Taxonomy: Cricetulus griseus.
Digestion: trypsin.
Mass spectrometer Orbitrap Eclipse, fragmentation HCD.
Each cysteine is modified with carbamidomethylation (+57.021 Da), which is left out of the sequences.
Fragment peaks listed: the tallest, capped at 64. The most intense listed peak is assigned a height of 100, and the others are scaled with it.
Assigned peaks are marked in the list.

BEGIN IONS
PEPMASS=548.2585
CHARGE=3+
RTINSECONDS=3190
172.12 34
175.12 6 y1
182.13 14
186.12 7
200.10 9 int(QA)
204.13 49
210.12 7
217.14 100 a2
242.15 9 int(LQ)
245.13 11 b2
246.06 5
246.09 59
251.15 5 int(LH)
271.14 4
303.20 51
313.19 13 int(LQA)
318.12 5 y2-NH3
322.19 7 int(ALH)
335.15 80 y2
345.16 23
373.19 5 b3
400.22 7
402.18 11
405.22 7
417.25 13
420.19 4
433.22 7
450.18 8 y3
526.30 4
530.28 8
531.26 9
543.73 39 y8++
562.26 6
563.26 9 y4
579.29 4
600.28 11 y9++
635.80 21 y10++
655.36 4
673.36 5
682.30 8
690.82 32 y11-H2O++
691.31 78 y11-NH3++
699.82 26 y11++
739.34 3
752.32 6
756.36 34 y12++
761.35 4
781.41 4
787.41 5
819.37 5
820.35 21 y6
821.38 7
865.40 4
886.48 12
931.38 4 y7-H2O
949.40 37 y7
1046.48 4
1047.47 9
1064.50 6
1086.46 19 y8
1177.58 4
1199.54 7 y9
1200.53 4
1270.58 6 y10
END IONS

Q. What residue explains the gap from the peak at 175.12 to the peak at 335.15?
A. The gap comes to 160.03. The residue that fits is cysteine (C) with carbamidomethylation, residue mass 160.03.

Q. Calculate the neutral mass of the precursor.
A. With 1.00728 as the proton mass, (m/z − 1.00728) × 3 = 1641.754 Da.

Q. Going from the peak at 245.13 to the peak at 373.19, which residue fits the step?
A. The two peaks differ by 128.06; this matches glutamine (Q), residue mass 128.06.

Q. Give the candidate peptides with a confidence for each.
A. {"MLQALHEQEIDCR": 0.95}

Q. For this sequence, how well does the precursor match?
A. The m/z should be 548.2607 in theory, so the error is -4.0 ppm.